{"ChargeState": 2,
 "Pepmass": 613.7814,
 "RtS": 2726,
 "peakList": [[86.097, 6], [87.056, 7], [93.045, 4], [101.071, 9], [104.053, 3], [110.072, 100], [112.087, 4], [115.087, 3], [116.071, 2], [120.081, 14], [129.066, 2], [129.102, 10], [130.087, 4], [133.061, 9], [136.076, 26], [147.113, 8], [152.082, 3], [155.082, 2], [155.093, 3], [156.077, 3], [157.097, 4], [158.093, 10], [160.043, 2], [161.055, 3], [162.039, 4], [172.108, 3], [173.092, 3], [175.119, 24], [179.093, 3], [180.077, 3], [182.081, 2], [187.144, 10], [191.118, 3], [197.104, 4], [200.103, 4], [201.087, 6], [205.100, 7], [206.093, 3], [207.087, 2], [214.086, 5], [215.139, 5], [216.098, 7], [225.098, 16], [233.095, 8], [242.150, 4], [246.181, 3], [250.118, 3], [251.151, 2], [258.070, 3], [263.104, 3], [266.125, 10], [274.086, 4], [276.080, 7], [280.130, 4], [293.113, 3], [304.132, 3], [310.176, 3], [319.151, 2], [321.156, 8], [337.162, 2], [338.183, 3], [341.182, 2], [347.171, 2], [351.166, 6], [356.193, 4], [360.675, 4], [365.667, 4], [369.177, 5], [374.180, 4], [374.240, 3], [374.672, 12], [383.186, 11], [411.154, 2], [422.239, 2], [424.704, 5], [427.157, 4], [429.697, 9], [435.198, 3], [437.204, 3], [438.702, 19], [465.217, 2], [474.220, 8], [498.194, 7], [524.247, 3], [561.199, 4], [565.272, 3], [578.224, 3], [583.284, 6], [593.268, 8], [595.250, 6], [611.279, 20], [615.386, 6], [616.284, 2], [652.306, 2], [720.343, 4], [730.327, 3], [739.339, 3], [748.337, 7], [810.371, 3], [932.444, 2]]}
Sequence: HSSDALHQAFN
Estimated confidence: 99%
Modified residues: none
Formula: C52H75N17O18
Calculated mass: 1225.5476 Da
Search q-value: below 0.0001
Observed mass: 1225.548 Da
Stretches of unproven order: H1-S2, S3-D4
Peak assignments: 86.097 imm L/I | 87.056 imm N | 101.071 imm Q | 110.072 imm H | 120.081 imm F | 133.061 y1 | 172.108 internal-QA-CO | 197.104 a2 | 200.103 internal-QA | 207.087 b2-H2O | 225.098 b2 | 251.151 internal-LH | 263.104 y2-NH3 | 266.125 internal-HQ | 280.130 y2 | 337.162 internal-HQA | 347.171 internal-QAF | 351.166 y3 | 365.667 b7-H2O^2 | 374.672 b7^2 | 427.157 b4 | 429.697 b8-H2O^2 | 438.702 b8^2 | 465.217 b9-H2O^2 | 474.220 b9^2 | 498.194 b5 | 583.284 a6 | 593.268 b6-H2O | 611.279 b6 | 616.284 y5 | 720.343 a7 | 730.327 b7-H2O | 748.337 b7

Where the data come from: Origin (species): Staphylococcus aureus. The sample: strain: SA191REV (sequence type 239); material: cells; medium: LB. The protease used was trypsin. Data were collected on Q Exactive HF.